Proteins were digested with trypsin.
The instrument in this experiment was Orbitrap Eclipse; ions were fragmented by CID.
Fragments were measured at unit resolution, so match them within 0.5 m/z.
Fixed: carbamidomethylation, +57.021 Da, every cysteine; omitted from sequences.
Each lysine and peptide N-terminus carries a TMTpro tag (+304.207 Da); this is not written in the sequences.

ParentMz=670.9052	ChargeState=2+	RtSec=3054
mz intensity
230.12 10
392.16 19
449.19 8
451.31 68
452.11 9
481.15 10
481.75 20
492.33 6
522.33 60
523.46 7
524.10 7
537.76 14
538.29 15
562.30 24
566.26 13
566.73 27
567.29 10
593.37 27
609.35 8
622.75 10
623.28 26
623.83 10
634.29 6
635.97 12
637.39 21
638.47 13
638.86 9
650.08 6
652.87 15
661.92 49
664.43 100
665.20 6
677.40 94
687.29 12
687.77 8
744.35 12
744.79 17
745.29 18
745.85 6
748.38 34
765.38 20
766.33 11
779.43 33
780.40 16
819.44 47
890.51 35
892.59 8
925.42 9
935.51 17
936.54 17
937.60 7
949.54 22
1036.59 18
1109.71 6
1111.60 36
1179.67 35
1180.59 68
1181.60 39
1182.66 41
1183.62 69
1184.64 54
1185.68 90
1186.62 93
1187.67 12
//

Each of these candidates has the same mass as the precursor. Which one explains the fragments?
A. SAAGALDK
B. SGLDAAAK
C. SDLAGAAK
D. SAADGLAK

B, namely SGLDAAAK.

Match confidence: secure
Ion assignments: y4 at 664.43; b4 at 677.40; y1 at 451.31; y2 at 522.33; parent-H2O++ at 661.92; b6 at 819.44; b7 at 890.51; b5 at 748.38; y5 at 779.43; y3 at 593.37; b3 at 562.30; y7 at 949.54; b1 at 392.16; y5 isotope at 780.40; b2 at 449.19; y6 at 892.59; y2 isotope at 523.46